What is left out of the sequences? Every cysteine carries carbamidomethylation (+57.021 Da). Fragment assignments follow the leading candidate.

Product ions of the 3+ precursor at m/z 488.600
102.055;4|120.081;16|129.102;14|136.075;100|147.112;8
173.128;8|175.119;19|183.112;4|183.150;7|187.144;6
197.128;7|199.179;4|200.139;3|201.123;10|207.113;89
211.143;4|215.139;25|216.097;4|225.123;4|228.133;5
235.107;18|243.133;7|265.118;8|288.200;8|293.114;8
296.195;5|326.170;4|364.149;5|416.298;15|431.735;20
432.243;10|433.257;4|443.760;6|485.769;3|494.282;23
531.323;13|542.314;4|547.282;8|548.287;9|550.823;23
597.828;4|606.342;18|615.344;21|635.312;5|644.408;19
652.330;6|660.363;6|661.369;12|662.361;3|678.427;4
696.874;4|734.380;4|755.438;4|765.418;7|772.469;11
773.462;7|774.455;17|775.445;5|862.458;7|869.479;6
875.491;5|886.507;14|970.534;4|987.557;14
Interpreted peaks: y1 +R 175.119, y2 +I 288.200, y3 +K 416.298, y4 +D 531.323, y5 +L 644.408, y6 +Q 772.469, y7 +N 886.507, y7++ 443.760, y8 +T 987.557, y8++ 494.282, y9++ +L 550.823, y10++ +E 615.344, y11++ +Y 696.874, b2 +AY 235.107, b3 +E 364.149, y3-NH3++ 200.139, y6-NH3 755.438, y7-NH3 869.479, y8-NH3 970.534, y8-NH3++ 485.769, y9-NH3++ 542.314, y10-H2O++ 606.342, a2 207.113, LT-CO internal 187.144, LT-H2O internal 197.128, LT internal 215.139, TN internal 216.097, EL-H2O internal 225.123, EL internal 243.133, YE-CO internal 265.118, YE internal 293.114, immonium E 102.055, immonium Y 136.075
Best match: AYELTNQLDKIR (99%)
Chemical formula: C64H106N18O21; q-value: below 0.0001; Taxon: Nasonia vitripennis; Observed mass: 1462.778 Da; Order not fixed by the main ion series: none

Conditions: The analysed material came from Nasonia vitripennis. Enzyme: trypsin. Acquisition instrument: Q Exactive HF.